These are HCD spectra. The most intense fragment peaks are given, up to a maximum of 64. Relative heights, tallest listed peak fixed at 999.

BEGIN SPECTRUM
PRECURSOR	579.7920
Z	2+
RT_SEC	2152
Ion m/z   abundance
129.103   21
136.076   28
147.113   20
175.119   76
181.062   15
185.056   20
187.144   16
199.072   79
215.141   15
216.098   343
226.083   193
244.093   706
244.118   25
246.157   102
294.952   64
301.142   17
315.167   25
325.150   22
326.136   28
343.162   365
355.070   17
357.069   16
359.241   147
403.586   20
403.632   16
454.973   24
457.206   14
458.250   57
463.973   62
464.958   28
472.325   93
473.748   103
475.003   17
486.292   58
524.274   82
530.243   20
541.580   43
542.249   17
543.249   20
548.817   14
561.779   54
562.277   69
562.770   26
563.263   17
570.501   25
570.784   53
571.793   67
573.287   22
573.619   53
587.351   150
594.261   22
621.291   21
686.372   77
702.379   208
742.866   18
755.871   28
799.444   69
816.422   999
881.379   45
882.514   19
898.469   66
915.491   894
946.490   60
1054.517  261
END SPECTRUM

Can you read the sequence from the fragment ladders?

Precursor m/z = 579.7920, charge = 2+, neutral mass = 1157.569 Da.

y ions, from the C-terminus, starting at water plus a proton (19.018):
y1 175.119: +156.101 = R
y2 246.157: +71.038 = A
y3 359.241: +113.084 = L/I
y4 472.325: +113.084 = L/I
y5 587.351: +115.026 = D
y6 702.379: +115.028 = D
y7 816.422: +114.043 = N
y8 915.491: +99.069 = V
From the final y ion to the whole peptide (MH+): 243.09 = possibly D + Q, or E + N, or G + W

b ladder from the N-terminus, baseline proton = 1.007:
b2 244.093: +243.086 = possibly D + Q, or E + N, or G + W
b3 343.162: +99.069 = V
b4 457.206: +114.044 = N

From these steps alone: {243.086}VNDDLLAR. Read L as L or I.

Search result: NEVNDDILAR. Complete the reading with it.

243.086 = NE (calculated 243.086)
Calculated mass 1157.568 Da; observed 1157.569 Da.

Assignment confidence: 0.99
Fragment matches:
* 816.422 = y7
* 915.491 = y8
* 244.093 = b2
* 343.162 = b3
* 216.098 = a2
* 702.379 = y6
* 226.083 = b2-H2O
* 587.351 = y5
* 359.241 = y3
* 246.157 = y2
* 472.325 = y4
* 175.119 = y1
* 898.469 = y8-NH3
* 458.250 = y8²⁺
* 570.784 = parent-H2O²⁺
* 326.136 = b3-NH3
* 315.167 = a3
* 325.150 = b3-H2O
* 457.206 = b4